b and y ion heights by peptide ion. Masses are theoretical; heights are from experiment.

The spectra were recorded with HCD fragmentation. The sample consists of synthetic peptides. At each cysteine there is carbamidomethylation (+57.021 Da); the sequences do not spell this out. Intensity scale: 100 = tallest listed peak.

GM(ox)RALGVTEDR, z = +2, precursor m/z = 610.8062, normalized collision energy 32
175.12;100 [y1]
205.06;3 [b2]
290.15;84 [y2]
361.17;7 [b3]
419.19;4 [y3]
432.20;1 [b4]
508.78;11 [y9 2+]
520.24;15 [y4]
545.29;4 [b5]
602.31;19 [b6]
619.30;7 [y5]
676.33;46 [y6]
701.38;7 [b7]
789.41;24 [y7]
802.42;3 [b8]
860.45;36 [y8]
931.47;15 [b9]
1046.49;15 [b10]

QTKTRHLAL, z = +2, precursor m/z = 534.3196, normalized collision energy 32
132.10;16 [y1]
203.14;28 [y2]
230.11;12 [b2]
419.77;40 [y7 2+]
433.25;32 [b7 2+]
453.28;12 [y4]
468.77;68 [b8 2+]
470.29;24 [y8 2+]
609.38;24 [y5]
710.43;76 [y6]
752.42;16 [b6]
838.53;100 [y7]
865.50;8 [b7]
939.57;20 [y8]

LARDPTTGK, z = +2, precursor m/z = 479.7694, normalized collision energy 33
147.11;29 [y1]
185.13;3 [b2]
204.13;42 [y2]
305.18;32 [y3]
341.23;7 [b3]
406.23;6 [y4]
423.23;9 [y8 2+]
456.26;100 [b4]
503.28;59 [y5]
553.31;3 [b5]
654.36;27 [b6]
755.40;21 [b7]
774.41;4 [y7]
812.43;30 [b8]
845.45;9 [y8]

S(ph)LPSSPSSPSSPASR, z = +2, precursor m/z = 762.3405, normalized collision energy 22
378.14;1 [b3]
430.24;5 [y4]
465.17;1 [b4]
486.74;2 [y10 2+]
517.27;1 [y5]
530.26;2 [y11 2+]
552.21;2 [b5]
604.30;2 [y6]
622.30;100 [y13 2+]
701.36;13 [y7]
788.39;3 [y8]
875.42;1 [y9]
972.47;31 [y10]
1059.51;4 [y11]
1146.54;3 [y12]
1243.59;2 [y13]

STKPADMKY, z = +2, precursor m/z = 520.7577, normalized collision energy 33
182.08;17 [y1]
189.09;11 [b2]
310.18;31 [y2]
317.18;6 [b3]
362.67;6 [y6 2+]
426.72;15 [y7 2+]
430.22;4 [b8 2+]
441.22;22 [y3]
477.24;2 [y8 2+]
485.27;1 [b5]
556.24;7 [y4]
600.30;26 [b6]
627.28;8 [y5]
724.33;100 [y6]
731.34;16 [b7]
852.43;18 [y7]
859.43;5 [b8]

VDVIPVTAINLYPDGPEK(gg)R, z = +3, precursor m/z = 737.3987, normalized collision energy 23
215.10;6 [b2]
314.17;49 [b3]
427.26;18 [b4]
456.73;8 [y7 2+]
538.26;1 [y8 2+]
700.37;4 [y5]
794.41;3 [y13 2+]
843.94;1 [y14 2+]
892.47;100 [y15 2+]
912.45;20 [y7]
949.01;8 [y16 2+]
998.55;3 [y17 2+]
1056.06;2 [y18 2+]
1075.52;4 [y8]
1135.67;1 [b11]
1302.64;2 [y10]

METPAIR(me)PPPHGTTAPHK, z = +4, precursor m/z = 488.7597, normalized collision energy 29
147.11;14 [y1]
261.09;39 [b2]
284.17;3 [y2]
362.14;6 [b3]
381.22;16 [y3]
407.22;2 [b7 2+]
455.74;2 [b8 2+]
498.62;2 [y14 3+]
504.27;2 [b9 2+]
521.78;5 [y10 2+]
530.97;100 [y15 3+]
553.31;19 [y5]
564.65;76 [y16 3+]
570.30;19 [y11 2+]
607.66;14 [y17 3+]
654.36;10 [y6]
655.36;6 [y12 2+]
711.38;30 [y7]
711.90;7 [y13 2+]
747.42;17 [y14 2+]
795.95;46 [y15 2+]
848.44;6 [y8]

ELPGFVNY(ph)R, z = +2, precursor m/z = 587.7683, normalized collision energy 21
243.13;3 [b2]
466.70;100 [y7 2+]
532.19;2 [y3]
631.26;3 [y4]
835.35;1 [y6]
932.40;8 [y7]

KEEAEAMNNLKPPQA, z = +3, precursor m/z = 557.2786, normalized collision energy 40
218.11;4 [y2]
258.14;12 [b2]
315.17;24 [y3]
387.19;6 [b3]
412.22;100 [y4]
458.22;22 [b4]
540.31;20 [y5]
587.27;29 [b5]
653.40;2 [y6]
658.30;43 [b6]
789.34;10 [b7]
903.39;8 [b8]
1017.43;6 [b9]
1130.51;4 [b10]

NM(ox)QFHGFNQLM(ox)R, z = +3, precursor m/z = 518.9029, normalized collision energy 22
175.12;6 [y1]
218.12;3 [y3 2+]
262.09;37 [b2]
282.15;5 [y4 2+]
322.15;21 [y2]
337.64;9 [b5 2+]
339.17;9 [y5 2+]
366.15;7 [b6 2+]
390.14;5 [b3]
412.71;3 [y6 2+]
435.24;36 [y3]
439.68;7 [b7 2+]
441.22;6 [y7 2+]
496.71;12 [b8 2+]
509.75;29 [y8 2+]
537.21;4 [b4]
560.74;11 [b9 2+]
563.30;23 [y4]
583.28;55 [y9 2+]
617.28;3 [b10 2+]
647.31;100 [y10 2+]
674.27;4 [b5]
677.34;26 [y5]
720.83;36 [y11 2+]
731.29;3 [b6]
824.41;5 [y6]
878.36;3 [b7]
881.43;11 [y7]
992.40;3 [b8]

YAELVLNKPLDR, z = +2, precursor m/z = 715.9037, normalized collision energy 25
175.12;33 [y1]
235.11;26 [b2]
290.15;3 [y2]
364.15;54 [b3]
403.23;1 [y3]
428.26;4 [y7 2+]
477.23;43 [b4]
477.79;11 [y8 2+]
500.28;59 [y4]
534.33;32 [y9 2+]
576.30;34 [b5]
598.85;43 [y10 2+]
628.38;22 [y5]
634.37;19 [y11 2+]
689.39;15 [b6]
742.42;58 [y6]
803.43;5 [b7]
855.50;100 [y7]
931.52;6 [b8]
954.57;45 [y8]
1067.66;15 [y9]
1141.66;1 [b10]
1196.70;10 [y10]
1256.69;14 [b11]
1267.74;1 [y11]

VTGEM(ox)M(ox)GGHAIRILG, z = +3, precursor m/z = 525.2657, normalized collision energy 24
201.12;25 [b2]
447.27;1 [y9 2+]
458.31;3 [y4]
520.79;2 [y10 2+]
571.39;2 [y5]
594.30;8 [y11 2+]
642.43;2 [y6]
658.83;5 [y12 2+]
687.34;100 [y13 2+]
737.86;41 [y14 2+]